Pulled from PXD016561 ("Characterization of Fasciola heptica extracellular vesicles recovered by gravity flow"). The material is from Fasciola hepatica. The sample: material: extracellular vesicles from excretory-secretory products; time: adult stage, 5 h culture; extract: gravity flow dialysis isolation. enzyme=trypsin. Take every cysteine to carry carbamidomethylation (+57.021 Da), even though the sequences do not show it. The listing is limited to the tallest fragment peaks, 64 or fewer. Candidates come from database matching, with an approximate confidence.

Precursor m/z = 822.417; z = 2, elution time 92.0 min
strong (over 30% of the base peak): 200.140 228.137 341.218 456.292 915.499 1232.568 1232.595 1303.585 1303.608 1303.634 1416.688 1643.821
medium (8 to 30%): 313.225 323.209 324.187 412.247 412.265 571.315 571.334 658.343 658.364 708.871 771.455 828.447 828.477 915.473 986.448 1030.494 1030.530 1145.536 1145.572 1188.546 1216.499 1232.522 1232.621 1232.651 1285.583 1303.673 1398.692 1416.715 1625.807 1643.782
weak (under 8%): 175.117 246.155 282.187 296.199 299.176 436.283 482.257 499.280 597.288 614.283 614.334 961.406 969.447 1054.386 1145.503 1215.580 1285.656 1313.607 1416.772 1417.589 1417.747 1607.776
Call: NLLASDDSGLSDPLAR
Conf.: 99%
Alternative assignments: none
Monoisotopic mass: 1642.8162 Da
Bonds covered: 13 of 15
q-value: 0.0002
Protein: Otoferlin (D915_003628, A0A4E0S279)
Protein positions: 918-933
Matched peaks:
- y1, 175.117
- a2, 200.140
- b2, 228.137
- y2, 246.155
- a3, 313.225
- b3-H2O, 323.209
- b3-NH3, 324.187
- b3, 341.218
- b4, 412.247
- y4, 456.292
- b5-NH3, 482.257
- b5, 499.280
- y5, 571.315
- b6-NH3, 597.288
- y6, 658.343
- y8, 828.447
- y9, 915.499
- b10-NH3, 969.447
- y10, 1030.530
- y11, 1145.536
- b12, 1188.546
- y12, 1232.568
- b13, 1285.583
- y13, 1303.608
- b14, 1398.692
- y14, 1416.688
- precursor, 1643.821